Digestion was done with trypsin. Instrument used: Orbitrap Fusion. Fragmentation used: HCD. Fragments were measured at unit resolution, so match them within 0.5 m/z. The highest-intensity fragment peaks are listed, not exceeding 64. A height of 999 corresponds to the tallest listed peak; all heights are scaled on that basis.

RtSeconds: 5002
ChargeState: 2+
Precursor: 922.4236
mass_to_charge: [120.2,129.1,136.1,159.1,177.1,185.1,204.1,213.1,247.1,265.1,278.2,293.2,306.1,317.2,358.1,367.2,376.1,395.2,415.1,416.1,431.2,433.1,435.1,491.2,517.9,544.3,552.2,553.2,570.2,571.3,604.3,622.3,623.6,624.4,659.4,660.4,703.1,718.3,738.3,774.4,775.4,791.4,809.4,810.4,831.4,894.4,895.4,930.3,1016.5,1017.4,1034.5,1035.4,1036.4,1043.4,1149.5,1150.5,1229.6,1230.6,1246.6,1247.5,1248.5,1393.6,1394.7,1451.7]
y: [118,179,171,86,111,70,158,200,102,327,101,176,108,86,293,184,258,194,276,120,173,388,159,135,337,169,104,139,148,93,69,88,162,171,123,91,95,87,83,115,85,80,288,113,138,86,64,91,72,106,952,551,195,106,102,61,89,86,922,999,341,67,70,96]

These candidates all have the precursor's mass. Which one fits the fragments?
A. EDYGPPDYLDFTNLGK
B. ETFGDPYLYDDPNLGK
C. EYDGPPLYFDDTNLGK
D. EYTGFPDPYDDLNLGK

Which one? D, EYTGFPDPYDDLNLGK. Count of matched b and y ions: 5 for A, 7 for B, 5 for C and 14 for D.

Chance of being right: 99%
Assigned peaks:
m/z 204.1: y(2)
m/z 317.2: y(3)
m/z 431.2: y(4)
m/z 544.3: y(5)
m/z 659.4: y(6)
m/z 774.4: y(7)
m/z 1034.5: y(9)
m/z 517.9: y(9) 2+
m/z 1149.5: y(10)
m/z 1246.6: y(11)
m/z 1393.6: y(12)
m/z 293.2: b(2)
m/z 129.1: y(1)-H2O
m/z 1016.5: y(9)-H2O
m/z 1017.4: y(9)-NH3
m/z 376.1: b(3)-H2O
m/z 433.1: b(4)-H2O
m/z 265.1: a(2)
m/z 570.2: a(5)
m/z 136.1: immonium Y
m/z 1035.4: y(9) M+1
m/z 1150.5: y(10) M+1
m/z 1394.7: y(12) M+1